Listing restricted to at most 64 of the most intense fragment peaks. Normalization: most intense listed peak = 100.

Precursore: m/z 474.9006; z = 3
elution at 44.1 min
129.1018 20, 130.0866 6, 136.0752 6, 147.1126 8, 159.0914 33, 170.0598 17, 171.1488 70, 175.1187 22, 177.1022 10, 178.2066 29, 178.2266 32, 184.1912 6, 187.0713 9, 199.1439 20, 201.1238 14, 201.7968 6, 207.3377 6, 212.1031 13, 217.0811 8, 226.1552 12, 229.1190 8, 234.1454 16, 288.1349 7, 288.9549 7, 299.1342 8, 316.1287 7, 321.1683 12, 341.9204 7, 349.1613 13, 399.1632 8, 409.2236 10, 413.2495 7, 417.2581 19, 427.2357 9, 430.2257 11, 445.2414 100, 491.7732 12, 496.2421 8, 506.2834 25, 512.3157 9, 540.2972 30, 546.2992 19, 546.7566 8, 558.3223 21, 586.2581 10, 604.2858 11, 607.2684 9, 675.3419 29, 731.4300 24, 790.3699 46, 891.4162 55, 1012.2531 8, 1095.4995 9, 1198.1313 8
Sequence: VVEGFTDEEK(gg)R, probability 99%
PTMs: a diglycine remnant of ubiquitin on K10; Theoretical neutral mass: 1421.6787 Da; Mass error: +0.9 ppm; Share of listed intensity explained: 31%; Source protein: Ubiquitin-protein ligase E3C (UBE3C, Q15386); Position in protein: 999-1009
Peak annotations: y1 175.1187, y2 417.2581, y3 546.2992, y4 675.3419, y5 790.3699, y6 891.4162, y8 1095.4995, b2 199.1439, a2 171.1488

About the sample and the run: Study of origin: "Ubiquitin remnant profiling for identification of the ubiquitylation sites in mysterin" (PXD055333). Organism of origin: Homo sapiens. Conditions of this sample: strain: HEK293T; material: cells; extract: K-ε-GG ubiquitin remnant peptide enrichment. Cleavage enzyme: trypsin. Fragmentation was carried out by HCD, with Orbitrap Fusion Lumos as the instrument.